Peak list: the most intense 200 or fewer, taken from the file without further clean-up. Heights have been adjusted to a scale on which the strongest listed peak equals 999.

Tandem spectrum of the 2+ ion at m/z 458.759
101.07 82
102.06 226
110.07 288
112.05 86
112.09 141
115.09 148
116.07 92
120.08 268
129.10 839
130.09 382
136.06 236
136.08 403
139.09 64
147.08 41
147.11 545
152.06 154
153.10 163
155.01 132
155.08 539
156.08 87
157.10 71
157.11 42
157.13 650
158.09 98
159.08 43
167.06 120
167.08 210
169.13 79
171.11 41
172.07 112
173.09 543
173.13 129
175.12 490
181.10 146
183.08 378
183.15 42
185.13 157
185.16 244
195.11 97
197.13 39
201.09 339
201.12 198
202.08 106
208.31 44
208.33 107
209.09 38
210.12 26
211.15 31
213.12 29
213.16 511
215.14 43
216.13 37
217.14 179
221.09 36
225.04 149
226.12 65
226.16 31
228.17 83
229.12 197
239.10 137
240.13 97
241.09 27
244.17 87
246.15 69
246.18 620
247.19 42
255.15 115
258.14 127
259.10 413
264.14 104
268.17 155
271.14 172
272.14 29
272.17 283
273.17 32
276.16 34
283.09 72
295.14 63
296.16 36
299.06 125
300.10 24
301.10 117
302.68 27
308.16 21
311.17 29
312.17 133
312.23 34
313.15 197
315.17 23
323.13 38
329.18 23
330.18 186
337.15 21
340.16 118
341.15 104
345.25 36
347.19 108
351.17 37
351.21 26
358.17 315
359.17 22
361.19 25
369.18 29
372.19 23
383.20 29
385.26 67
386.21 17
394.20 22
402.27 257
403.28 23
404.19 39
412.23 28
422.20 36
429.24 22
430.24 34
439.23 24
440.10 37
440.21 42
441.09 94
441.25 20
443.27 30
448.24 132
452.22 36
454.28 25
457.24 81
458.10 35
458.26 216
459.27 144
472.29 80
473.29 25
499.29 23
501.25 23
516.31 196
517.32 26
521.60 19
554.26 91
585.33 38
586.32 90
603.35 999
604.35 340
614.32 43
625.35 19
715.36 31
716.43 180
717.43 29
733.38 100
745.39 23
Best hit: EAISNGVVK 0.99
PTMs: none
Intensity explained: 38%
Cleavages seen: 7 of 8
From protein: Fructose-bisphosphate aldolase (fba, P53444)
Neutral mass: 915.503 Da
Residues whose order the peaks leave open: E1-A2
Matched peaks: 147.11 -> y1, 246.18 -> y2, 345.25 -> y3, 402.27 -> y4, 516.31 -> y5, 603.35 -> y6, 716.43 -> y7, 201.09 -> b2, 129.10 -> y1-H2O, 130.09 -> y1-NH3, 228.17 -> y2-H2O, 499.29 -> y5-NH3, 585.33 -> y6-H2O, 586.32 -> y6-NH3, 183.08 -> b2-H2O, 296.16 -> b3-H2O, 383.20 -> b4-H2O, 554.26 -> b6-H2O, 102.06 -> a1, 173.09 -> a2, 241.09 -> internal SNG-H2O, 259.10 -> internal SNG, 271.14 -> internal NGV, 315.17 -> internal ISN, 358.17 -> internal SNGV, 372.19 -> internal ISNG, 247.19 -> y2 isotope, 359.17 -> internal SNGV isotope, 517.32 -> y5 isotope, 604.35 -> y6 isotope, 717.43 -> y7 isotope

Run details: The sample is from Neurospora crassa. The enzyme used for digestion was trypsin. Spectrometer: Q Exactive.